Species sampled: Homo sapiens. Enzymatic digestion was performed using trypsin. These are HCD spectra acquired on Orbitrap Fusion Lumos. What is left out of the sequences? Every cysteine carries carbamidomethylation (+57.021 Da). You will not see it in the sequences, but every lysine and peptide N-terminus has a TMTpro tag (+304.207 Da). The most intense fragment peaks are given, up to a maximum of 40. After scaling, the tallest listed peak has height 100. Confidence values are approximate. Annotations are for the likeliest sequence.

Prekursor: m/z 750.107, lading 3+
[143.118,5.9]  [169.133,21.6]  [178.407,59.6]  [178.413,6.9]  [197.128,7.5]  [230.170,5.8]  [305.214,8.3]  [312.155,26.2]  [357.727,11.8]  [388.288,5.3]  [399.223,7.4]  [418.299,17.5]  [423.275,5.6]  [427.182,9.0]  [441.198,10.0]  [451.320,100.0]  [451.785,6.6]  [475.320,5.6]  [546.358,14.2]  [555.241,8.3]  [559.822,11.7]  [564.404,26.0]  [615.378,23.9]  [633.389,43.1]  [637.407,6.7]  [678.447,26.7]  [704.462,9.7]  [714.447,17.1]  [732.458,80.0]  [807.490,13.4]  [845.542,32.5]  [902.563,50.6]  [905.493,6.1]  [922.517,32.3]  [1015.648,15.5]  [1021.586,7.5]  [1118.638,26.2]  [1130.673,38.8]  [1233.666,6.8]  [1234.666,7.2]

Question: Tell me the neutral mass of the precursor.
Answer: M = (m/z − 1.00728) × 3 = 2247.299 Da.

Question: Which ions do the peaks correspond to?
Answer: y1 +K 451.320, y2 +I 564.404, y3 +N 678.447, y4 +E 807.490, y5 +D 922.517, y6 +V 1021.586, y7 +P 1118.638, y7 2+ 559.822, y8 +D 1233.666, b1 +L 418.299, b2 +G 475.320, b3 +A 546.358, b4 +S 633.389, b5 +V 732.458, b6 +I 845.542, b7 +G 902.563, b8 +I 1015.648, b9 +D 1130.673, y5-NH3 905.493, b4-H2O 615.378, b5-H2O 714.447, a5 704.462, int PV-CO 169.133, int PV 197.128, int DPV 312.155, int IGID 399.223, int DPVD 427.182, int PVDE 441.198, int PVDEN 555.241, cleaved tag 305.214, y8 isotope 1234.666

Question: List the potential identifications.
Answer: LGASVIGIDPVDENIK
Confidence in the match: 0.99